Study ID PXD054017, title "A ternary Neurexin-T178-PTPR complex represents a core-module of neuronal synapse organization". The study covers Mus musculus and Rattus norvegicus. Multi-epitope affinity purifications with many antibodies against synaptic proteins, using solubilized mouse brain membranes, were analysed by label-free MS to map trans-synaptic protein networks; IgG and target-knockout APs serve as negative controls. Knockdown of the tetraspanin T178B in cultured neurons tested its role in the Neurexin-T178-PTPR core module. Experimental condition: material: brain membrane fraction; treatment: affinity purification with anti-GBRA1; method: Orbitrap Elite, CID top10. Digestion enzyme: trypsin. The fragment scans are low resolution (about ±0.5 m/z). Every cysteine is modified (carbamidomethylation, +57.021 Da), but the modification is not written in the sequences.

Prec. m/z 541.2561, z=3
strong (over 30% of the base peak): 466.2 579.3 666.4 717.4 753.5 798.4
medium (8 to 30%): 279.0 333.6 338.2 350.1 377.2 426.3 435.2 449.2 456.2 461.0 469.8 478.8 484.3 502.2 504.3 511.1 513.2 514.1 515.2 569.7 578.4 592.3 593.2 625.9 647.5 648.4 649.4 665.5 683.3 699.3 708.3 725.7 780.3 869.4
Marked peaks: 466.2 (y3), 717.4 (y12^2+), 579.3 (y4), 666.4 (y5), 753.5 (y6), 798.4 (b7), 338.2 (y2), 478.8 (b9^2+), 513.2 (b10-H2O^2+), 869.4 (b8), 683.3 (b6), 435.2 (b8^2+), 377.2 (y6^2+), 649.4 (y5-NH3), 449.2 (b4), 426.3 (b8-H2O^2+), 780.3 (b7-H2O)
Assignment: STM[Oxidation]LAYDASSIQYR (0.99)
Theoretical neutral mass: 1620.7454 Da; Precursor mass error: +0.7 ppm; Matched intensity: 59%; Backbone bonds with an ion: 9 of 13; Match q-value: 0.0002